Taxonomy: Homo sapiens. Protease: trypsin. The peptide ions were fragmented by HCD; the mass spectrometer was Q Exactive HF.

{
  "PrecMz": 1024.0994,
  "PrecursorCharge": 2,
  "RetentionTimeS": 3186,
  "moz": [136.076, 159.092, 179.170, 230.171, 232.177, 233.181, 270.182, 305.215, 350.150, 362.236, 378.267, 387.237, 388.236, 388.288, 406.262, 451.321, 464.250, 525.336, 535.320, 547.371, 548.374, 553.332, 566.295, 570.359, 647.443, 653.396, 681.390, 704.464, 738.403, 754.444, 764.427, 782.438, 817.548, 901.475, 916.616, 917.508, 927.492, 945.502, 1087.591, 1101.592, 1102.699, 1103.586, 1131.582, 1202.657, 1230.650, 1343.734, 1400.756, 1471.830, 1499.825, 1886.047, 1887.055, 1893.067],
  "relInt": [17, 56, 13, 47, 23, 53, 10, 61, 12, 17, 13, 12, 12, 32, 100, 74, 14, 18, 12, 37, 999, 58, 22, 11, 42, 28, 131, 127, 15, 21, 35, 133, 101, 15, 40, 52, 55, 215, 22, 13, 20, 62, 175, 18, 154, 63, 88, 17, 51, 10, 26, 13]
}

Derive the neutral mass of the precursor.
2046.184 Da, found by subtracting 1.00728 from the m/z and multiplying the difference by 2.

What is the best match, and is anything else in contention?
(+304.21)-TFQTYWVLGVPK(+304.21)
Confidence in the match: high

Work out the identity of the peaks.
451.321: y1, 548.374: y2, 647.443: y3, 704.464: y4, 817.548: y5, 916.616: y6, 1102.699: y7, 406.262: b1, 553.332: b2, 681.390: b3, 782.438: b4, 945.502: b5, 1131.582: b6, 1230.650: b7, 1343.734: b8, 1400.756: b9, 1499.825: b10, 535.320: b2-H2O, 764.427: b4-H2O, 927.492: b5-H2O, 378.267: a1, 525.336: a2, 653.396: a3, 754.444: a4, 917.508: a5, 1103.586: a6, 1202.657: a7, 1471.830: a10, 270.182: int VLG, 350.150: int YW, 136.076: imm(Y), 159.092: imm(W), 305.215: cleaved tag

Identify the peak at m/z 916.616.
Identity of m/z 916.616: y6 - the last 6 residues (VLGVPK), charge 1+.